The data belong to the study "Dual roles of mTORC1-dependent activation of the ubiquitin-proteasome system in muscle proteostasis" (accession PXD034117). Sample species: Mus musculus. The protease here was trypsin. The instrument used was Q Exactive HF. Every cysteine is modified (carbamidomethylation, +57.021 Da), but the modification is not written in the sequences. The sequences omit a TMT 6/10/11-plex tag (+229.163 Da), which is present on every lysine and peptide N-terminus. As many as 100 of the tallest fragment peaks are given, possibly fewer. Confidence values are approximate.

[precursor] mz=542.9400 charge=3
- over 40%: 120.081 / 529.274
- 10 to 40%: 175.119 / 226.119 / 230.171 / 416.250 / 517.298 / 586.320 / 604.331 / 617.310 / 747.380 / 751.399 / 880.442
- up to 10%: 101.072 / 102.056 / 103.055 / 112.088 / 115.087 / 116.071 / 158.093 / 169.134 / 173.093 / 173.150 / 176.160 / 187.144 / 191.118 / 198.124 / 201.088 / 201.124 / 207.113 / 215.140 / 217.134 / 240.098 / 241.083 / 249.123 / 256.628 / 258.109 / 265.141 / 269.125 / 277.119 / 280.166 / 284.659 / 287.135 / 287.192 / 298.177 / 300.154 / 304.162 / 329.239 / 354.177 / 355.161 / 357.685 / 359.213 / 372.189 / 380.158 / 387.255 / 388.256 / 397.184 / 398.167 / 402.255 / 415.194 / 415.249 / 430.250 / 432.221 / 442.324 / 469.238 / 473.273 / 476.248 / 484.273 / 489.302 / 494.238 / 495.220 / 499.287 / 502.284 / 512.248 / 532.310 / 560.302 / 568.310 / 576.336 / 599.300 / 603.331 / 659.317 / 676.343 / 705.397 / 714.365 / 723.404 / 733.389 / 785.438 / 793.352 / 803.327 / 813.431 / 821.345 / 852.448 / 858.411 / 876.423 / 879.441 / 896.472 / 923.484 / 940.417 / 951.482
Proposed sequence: WTSFEAFPQER
ID confidence: highly likely
Modifications: only the fixed ones | Chemical formula: C73[13C]4H108N17[15N]O21 | Precursor mass error: -3.6 ppm | Matched intensity: 75% | Bonds covered: 10 of 10 | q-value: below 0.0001 | Residues whose order the peaks leave open: none
Peaks accounted for:
mz,ion
120.081,Imm-F
529.274,y4
604.331,b3
880.442,b5
230.171,intact tag
175.119,y1
586.320,b3-H2O
751.399,b4
517.298,b2
226.119,int PQ
416.250,b1
747.380,y6
723.404,a4
102.056,Imm-E
512.248,y8++
676.343,y5
432.221,y3
265.141,y4++
852.448,a5
576.336,a3
355.161,int PQE
388.256,a1
304.162,y2
733.389,b4-H2O
158.093,y1-NH3
499.287,b2-H2O
198.124,int PQ-CO
951.482,b6
277.119,int FE
415.194,y3-NH3
876.423,y7
489.302,a2
287.135,y2-NH3
112.088,Imm-R-NH3
858.411,y7-H2O
249.123,int FE-CO
101.072,Imm-Q
173.093,int EA-CO
256.628,y4-NH3++
201.088,int EA
258.109,int QE
923.484,a6
659.317,y5-NH3
240.098,int QE-H2O